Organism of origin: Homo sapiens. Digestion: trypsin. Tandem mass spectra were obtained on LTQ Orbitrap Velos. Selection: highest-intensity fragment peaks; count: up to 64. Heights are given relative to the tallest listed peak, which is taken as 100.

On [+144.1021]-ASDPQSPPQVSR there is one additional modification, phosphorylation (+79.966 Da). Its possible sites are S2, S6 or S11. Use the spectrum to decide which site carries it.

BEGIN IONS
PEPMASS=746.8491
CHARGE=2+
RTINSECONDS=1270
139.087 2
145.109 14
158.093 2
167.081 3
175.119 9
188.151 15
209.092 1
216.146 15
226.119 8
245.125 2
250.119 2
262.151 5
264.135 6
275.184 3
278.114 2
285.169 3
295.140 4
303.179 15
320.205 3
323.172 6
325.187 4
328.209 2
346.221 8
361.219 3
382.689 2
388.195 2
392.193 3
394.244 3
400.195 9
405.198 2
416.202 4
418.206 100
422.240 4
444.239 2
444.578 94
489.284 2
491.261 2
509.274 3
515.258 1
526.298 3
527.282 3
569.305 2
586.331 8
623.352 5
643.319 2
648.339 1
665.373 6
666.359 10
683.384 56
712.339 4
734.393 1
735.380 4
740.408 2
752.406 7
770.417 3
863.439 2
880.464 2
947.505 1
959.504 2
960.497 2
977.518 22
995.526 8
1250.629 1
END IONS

Fits S6, not S2: b2 at 303.179, b3 at 418.206 and b5 at 643.319. There is a fit between y2 at 262.151, y5 at 586.331 and y6 at 683.384 and S6, and none between y2 at 262.151, y5 at 586.331 and y6 at 683.384 and S11. It sits on S6: [+144.1021]-ASDPQS[+79.9663]PPQVSR.

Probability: 0.99
Assigned peaks: 175.119 = y1 | 262.151 = y2 | 361.219 = y3 | 586.331 = y5 | 683.384 = y6 | 216.146 = b1 | 303.179 = b2 | 418.206 = b3 | 515.258 = b4 | 643.319 = b5 | 158.093 = y1-NH3 | 245.125 = y2-NH3 | 569.305 = y5-NH3 | 665.373 = y6-H2O | 666.359 = y6-NH3 | 752.406 = y7-H3PO4 | 880.464 = y8-H3PO4 | 977.518 = y9-H3PO4 | 285.169 = b2-H2O | 400.195 = b3-H2O | 712.339 = b6-H3PO4 | 188.151 = a1 | 275.184 = a2 | 226.119 = PQ internal | 323.172 = PPQ internal | 325.187 = PQV internal | 422.240 = PPQV internal | 509.274 = PPQVS internal | 145.109 = cleaved tag